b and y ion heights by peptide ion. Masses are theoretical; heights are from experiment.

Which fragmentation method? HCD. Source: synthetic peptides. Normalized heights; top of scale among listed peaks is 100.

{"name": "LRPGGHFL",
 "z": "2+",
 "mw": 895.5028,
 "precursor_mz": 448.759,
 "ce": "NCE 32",
 "mass_to_charge": [132.102, 270.192, 279.170, 309.677, 314.166, 383.211, 392.217, 416.229, 481.288, 530.272, 618.347, 627.325, 765.415, 783.426],
 "height": [5, 13, 22, 63, 2, 12, 25, 3, 38, 1, 100, 10, 2, 6],
 "assignment": ["y1", "b2", "y2", "b6^2+", "y6^2+", "b7^2+", "y7^2+", "y3", "b5", "y5", "b6", "y6", "b7", "y7"]}

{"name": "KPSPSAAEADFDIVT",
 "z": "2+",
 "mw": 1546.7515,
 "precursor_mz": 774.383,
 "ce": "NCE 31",
 "mass_to_charge": [120.066, 219.134, 226.155, 313.187, 332.218, 384.698, 420.217, 477.730, 497.272, 551.264, 568.309, 608.778, 639.346, 665.320, 714.854, 768.389, 839.426, 954.453, 1101.521, 1216.548, 1329.632],
 "height": [5, 33, 5, 4, 1, 4, 3, 17, 2, 7, 7, 61, 13, 6, 1, 18, 15, 27, 6, 100, 38],
 "assignment": ["y1", "y2", "b2", "b3", "y3", "b8^2+", "b9^2+", "b10^2+", "b5", "b11^2+", "b6", "b12^2+", "b7", "b13^2+", "b14^2+", "b8", "b9", "b10", "b11", "b12", "b13"]}

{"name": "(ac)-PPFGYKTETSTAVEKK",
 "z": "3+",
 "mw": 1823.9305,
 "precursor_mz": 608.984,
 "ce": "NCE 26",
 "mass_to_charge": [147.113, 237.123, 275.208, 404.250, 441.213, 503.319, 547.290, 574.356, 611.338, 675.404, 692.870, 721.380, 762.436, 794.914, 843.441, 863.483, 1093.573],
 "height": [2, 5, 4, 1, 1, 2, 1, 2, 2, 2, 2, 10, 2, 12, 100, 2, 3],
 "assignment": ["y1", "b2", "y2", "y3", "b4", "y4", "y10^2+", "y5", "y11^2+", "y6", "y12^2+", "y13^2+", "y7", "y14^2+", "y15^2+", "y8", "y10"]}